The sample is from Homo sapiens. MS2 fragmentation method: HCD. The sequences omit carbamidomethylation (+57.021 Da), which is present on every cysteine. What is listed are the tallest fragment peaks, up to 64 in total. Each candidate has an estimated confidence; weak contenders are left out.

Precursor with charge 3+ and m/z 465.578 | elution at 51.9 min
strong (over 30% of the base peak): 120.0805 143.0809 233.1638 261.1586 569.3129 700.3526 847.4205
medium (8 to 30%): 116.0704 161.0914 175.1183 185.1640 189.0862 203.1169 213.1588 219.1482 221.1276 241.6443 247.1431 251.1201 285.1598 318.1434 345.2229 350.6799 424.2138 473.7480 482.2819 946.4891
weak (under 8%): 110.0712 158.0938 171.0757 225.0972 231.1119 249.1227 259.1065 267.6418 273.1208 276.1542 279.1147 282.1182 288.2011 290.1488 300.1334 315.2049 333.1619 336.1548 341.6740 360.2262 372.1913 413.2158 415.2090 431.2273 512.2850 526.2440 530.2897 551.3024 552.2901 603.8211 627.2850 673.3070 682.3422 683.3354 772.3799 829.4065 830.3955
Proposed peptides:
1. STFLVFMSHGIR | 0.99
Modifications: none
Molecular formula: C64H99N17O16S
Intensity explained: 87%
Neutral mass: 1393.712 Da
Residues whose order the peaks leave open: S1-T2
Assignments:
ion	m/z
Imm-H	110.0712
Imm-F	120.0805
y1-17	158.0938
a2	161.0914
b2-18	171.0757
y1	175.1183
internal LV-28	185.1640
b2	189.0862
internal LV	213.1588
internal VF-28	219.1482
internal TF-28	221.1276
internal SH	225.0972
internal TF-18	231.1119
internal FL-28	233.1638
y4^2	241.6443
internal VF	247.1431
internal TF	249.1227
internal FM-28	251.1201
internal FL	261.1586
y5-18^2	276.1542
internal FM	279.1147
internal SHG	282.1182
y5^2	285.1598
y2	288.2011
b3-18	318.1434
b3	336.1548
y6-18^2	341.6740
y3	345.2229
y6^2	350.6799
internal FLV	360.2262
y7-18^2	415.2090
y7^2	424.2138
b4-18	431.2273
y8^2	473.7480
y4	482.2819
y9^2	530.2897
y5-18	551.3024
y5-17	552.2901
y5	569.3129
y10^2	603.8211
y6-18	682.3422
y6	700.3526
y7-18	829.4065
y7-17	830.3955
y7	847.4205
y8	946.4891